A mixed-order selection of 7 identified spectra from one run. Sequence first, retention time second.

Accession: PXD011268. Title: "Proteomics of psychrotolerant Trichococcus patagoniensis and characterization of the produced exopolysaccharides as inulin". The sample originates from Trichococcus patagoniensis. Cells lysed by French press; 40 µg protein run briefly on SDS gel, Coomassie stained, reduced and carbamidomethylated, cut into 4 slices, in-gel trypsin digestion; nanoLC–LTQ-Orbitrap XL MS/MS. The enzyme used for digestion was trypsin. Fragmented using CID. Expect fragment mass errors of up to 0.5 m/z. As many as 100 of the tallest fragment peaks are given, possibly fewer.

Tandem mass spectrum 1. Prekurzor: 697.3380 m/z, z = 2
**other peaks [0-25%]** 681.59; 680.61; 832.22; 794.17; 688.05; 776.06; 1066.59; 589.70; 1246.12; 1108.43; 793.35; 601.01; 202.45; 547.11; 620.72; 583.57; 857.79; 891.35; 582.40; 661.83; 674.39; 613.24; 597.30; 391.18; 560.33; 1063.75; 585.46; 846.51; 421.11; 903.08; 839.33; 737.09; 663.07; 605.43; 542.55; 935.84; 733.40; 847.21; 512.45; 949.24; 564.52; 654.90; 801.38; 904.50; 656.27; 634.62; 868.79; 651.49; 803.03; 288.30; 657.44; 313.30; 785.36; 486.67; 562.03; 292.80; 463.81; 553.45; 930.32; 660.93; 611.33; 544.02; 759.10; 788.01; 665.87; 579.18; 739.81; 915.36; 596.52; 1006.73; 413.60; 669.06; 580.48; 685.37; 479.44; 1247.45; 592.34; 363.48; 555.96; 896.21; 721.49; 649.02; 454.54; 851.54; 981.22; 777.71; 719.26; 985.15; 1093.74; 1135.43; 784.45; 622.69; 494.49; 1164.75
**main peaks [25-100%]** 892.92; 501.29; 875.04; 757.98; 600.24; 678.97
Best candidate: EYWDSIVPEQK
Match confidence: probable
Fragment assignments: {"501.29": "y4", "600.24": "y5", "915.36": "y8", "794.17": "b6", "776.06": "b6-H2O", "688.05": "p-H2O 2+"}
RT (min): 34.1

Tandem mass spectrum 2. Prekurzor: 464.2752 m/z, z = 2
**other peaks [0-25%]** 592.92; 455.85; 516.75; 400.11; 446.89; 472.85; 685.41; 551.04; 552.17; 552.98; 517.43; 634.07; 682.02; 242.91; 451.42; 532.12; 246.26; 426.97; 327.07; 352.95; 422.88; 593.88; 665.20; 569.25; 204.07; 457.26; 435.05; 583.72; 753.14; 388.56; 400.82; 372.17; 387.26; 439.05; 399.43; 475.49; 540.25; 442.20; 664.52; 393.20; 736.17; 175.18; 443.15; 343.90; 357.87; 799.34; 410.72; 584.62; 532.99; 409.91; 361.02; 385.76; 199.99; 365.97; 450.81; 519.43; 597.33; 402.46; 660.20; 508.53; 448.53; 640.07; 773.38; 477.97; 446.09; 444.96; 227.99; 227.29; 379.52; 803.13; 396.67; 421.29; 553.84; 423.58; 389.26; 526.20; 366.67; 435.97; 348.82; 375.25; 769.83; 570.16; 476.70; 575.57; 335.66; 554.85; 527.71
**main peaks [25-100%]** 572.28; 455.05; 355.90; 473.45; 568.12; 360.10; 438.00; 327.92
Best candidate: GANIVLNAR
Match confidence: secure
Fragment assignments: {"360.10": "y3", "472.85": "y4", "572.28": "y5", "685.41": "y6", "799.34": "y7", "400.11": "y7 2+", "242.91": "b3", "355.90": "b4", "568.12": "b6", "753.14": "b8", "438.00": "b5-NH3", "551.04": "b6-NH3", "665.20": "b7-NH3", "736.17": "b8-NH3", "327.92": "a4", "361.02": "y3 13C", "439.05": "b5-NH3 13C", "569.25": "b6 13C"}
RT (min): 19.8

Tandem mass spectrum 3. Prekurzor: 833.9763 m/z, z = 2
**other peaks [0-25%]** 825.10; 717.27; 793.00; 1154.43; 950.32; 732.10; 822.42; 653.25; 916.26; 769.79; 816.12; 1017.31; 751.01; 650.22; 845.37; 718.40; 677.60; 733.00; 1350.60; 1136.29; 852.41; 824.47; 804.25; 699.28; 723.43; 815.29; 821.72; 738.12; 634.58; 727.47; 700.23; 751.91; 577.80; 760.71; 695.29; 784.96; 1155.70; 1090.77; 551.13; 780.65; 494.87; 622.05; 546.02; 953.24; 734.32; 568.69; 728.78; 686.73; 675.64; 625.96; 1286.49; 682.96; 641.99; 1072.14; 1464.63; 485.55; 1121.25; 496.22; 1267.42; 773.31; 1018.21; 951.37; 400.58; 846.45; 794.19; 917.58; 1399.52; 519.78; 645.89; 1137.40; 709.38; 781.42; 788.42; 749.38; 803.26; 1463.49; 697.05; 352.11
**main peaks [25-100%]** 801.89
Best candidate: VNVSIHTAKPGM[Oxidation]VIGK
Match confidence: secure
Fragment assignments: {"717.27": "y7", "845.37": "y8", "916.26": "y9", "1017.31": "y10", "1154.43": "y11", "577.80": "y11 2+", "727.47": "y14 2+", "650.22": "b6", "822.42": "b8", "950.32": "b9", "1350.60": "b13", "699.28": "y7-H2O", "804.25": "b8-H2O", "825.10": "p-H2O 2+", "718.40": "y7 13C", "846.45": "y8 13C", "951.37": "b9 13C", "1018.21": "y10 13C"}
RT (min): 18.3

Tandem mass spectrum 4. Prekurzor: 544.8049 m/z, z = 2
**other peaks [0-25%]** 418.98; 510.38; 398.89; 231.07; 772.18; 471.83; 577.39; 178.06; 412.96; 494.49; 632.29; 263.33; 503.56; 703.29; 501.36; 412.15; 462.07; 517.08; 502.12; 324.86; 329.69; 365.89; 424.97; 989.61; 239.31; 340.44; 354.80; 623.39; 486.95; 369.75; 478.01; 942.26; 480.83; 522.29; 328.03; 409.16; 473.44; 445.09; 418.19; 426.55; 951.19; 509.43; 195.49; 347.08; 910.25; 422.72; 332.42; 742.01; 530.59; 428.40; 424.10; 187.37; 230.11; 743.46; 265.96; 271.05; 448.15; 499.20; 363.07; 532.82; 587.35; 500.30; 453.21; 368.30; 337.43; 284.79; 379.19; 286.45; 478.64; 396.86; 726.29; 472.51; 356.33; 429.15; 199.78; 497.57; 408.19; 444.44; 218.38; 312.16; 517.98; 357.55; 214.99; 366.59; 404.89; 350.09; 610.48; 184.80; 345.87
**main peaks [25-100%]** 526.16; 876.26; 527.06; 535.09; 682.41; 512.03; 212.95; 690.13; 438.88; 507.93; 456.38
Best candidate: VIWIVDESK
Match confidence: secure
Fragment assignments: {"363.07": "y3", "478.01": "y4", "690.13": "y6", "876.26": "y7", "438.88": "y7 2+", "212.95": "b2", "398.89": "b3", "512.03": "b4", "726.29": "b6", "942.26": "b8"}
RT (min): 34.8

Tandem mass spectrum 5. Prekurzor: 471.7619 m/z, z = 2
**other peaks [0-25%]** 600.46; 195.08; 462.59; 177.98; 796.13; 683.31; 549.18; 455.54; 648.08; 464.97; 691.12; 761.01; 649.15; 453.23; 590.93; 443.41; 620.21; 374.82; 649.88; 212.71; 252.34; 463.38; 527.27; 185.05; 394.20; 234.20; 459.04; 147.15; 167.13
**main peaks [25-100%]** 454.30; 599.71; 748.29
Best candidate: GHGFQGVIK
Match confidence: secure
Fragment assignments: {"748.29": "y7", "374.82": "y7 2+", "443.41": "y8 2+", "195.08": "b2", "683.31": "b7", "177.98": "b2-NH3", "462.59": "p-H2O 2+"}
RT (min): 17.8

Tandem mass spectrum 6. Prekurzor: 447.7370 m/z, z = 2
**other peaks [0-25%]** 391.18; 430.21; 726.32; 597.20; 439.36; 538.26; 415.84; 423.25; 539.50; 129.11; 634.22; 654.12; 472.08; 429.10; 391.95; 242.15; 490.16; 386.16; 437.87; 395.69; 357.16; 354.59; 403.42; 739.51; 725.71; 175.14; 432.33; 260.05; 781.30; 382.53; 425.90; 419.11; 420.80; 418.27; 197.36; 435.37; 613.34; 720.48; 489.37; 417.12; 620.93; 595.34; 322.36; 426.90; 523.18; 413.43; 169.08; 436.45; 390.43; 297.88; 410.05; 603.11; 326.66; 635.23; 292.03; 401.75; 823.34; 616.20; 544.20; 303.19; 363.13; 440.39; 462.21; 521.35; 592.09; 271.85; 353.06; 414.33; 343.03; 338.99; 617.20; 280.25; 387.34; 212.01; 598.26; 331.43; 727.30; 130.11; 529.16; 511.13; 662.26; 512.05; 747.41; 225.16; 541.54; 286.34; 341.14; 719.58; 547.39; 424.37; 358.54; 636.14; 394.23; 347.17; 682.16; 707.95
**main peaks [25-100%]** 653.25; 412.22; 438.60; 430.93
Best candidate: LKDDTFR
Match confidence: probable
Fragment assignments: {"175.14": "y1", "423.25": "y3", "538.26": "y4", "653.25": "y5", "781.30": "y6", "391.18": "y6 2+", "242.15": "b2", "357.16": "b3", "438.60": "p-H2O 2+", "424.37": "y3 13C", "654.12": "y5 13C"}
RT (min): 12.3

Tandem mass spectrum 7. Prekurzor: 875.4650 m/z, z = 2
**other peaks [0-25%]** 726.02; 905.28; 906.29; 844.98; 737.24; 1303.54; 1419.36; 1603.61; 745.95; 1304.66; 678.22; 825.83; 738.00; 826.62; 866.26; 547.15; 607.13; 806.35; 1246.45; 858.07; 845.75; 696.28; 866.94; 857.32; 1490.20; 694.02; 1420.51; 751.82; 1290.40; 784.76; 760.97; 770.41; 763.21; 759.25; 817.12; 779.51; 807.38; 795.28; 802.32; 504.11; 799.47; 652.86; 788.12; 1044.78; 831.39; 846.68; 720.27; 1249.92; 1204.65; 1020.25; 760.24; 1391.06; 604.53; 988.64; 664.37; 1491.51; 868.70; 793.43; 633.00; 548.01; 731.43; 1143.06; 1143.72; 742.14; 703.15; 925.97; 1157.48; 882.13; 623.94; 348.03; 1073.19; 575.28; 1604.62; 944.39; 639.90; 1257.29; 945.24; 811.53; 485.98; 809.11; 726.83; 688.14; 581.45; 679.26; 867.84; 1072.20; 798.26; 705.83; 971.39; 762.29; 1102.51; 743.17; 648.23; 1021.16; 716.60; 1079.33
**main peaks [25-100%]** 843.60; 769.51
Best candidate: VLSM[Oxidation]GPEDVKAFEALK
Match confidence: secure
Fragment assignments: {"607.13": "y5", "678.22": "y6", "806.35": "y7", "905.28": "y8", "1246.45": "y11", "1303.54": "y12", "726.02": "y13 2+", "769.51": "y14 2+", "825.83": "y15 2+", "844.98": "b8", "1290.40": "b12", "1419.36": "b13", "1603.61": "b15", "737.24": "b14-NH3 2+ or b14-H2O 2+", "866.26": "p-H2O 2+", "679.26": "y6 13C", "807.38": "y7 13C", "1304.66": "y12 13C", "1420.51": "b13 13C", "1604.62": "b15 13C"}
RT (min): 32.3